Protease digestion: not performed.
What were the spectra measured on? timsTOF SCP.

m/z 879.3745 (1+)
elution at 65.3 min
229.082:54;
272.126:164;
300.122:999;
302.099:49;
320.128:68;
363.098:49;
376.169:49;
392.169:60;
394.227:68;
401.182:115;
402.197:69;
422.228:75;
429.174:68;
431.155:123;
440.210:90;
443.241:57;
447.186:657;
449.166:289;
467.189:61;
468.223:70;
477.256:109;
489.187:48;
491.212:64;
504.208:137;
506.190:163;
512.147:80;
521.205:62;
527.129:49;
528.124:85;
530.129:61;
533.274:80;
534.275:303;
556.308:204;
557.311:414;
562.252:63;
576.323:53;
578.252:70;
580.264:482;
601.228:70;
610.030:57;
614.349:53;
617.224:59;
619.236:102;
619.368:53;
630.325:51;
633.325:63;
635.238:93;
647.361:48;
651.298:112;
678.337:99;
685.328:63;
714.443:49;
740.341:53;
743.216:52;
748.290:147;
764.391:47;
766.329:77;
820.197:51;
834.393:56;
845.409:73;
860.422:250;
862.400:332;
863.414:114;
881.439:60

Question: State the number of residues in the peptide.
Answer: The peptide has 8 residues.

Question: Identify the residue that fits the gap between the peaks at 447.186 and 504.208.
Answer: Gap 57.022: glycine (G), residue mass 57.021.

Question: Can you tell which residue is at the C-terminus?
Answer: That is leucine or isoleucine (L/I).

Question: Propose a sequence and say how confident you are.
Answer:
  [Acetyl]-ADAFGDEL, firm

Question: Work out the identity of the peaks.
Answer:
229.082,b2
272.126,a3
300.122,b3
302.099,GDE internal
320.128,FGD internal
376.169,y3
429.174,b4-H2O
447.186,b4
449.166,FGDE internal
504.208,b5
562.252,y5-H2O
580.264,y5
601.228,b6-H2O
619.236,b6
651.298,y6
748.290,b7
766.329,y7

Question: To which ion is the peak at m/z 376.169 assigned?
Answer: Assignment for m/z 376.169: y3, i.e. the last 3 residues (DEL), charge 1+.

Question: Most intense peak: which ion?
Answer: You are looking at b3 at m/z 300.122, which corresponds to the first 3 residues (ADA), charge 1+.